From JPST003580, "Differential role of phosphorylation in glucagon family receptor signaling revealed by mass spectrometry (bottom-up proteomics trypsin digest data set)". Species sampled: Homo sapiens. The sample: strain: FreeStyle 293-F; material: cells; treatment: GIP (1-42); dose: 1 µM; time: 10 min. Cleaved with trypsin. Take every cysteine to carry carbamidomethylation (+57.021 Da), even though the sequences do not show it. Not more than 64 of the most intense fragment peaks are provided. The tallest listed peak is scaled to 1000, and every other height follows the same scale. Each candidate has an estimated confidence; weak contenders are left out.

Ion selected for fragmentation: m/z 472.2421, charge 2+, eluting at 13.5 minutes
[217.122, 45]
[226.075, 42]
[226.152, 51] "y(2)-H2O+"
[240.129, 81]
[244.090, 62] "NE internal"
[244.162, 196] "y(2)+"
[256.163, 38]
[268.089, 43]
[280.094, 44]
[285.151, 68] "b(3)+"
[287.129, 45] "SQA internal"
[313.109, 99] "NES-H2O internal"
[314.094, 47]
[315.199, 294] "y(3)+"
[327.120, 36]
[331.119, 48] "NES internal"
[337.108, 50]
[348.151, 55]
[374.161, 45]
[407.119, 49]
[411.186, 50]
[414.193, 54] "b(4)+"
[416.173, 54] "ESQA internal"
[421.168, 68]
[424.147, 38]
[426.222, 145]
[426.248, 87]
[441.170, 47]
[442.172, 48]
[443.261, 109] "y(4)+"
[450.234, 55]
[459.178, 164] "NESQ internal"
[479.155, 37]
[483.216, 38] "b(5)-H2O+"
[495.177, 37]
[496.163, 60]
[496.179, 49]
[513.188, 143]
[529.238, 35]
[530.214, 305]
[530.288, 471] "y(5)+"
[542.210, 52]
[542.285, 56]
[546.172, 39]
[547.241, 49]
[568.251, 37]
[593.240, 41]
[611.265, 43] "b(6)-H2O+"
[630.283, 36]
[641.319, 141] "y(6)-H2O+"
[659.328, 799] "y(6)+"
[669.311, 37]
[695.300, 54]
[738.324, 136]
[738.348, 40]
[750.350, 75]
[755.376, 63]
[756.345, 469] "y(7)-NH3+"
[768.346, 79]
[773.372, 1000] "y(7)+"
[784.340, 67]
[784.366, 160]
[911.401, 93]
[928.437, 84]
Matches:
  GINESQAPK (0.70)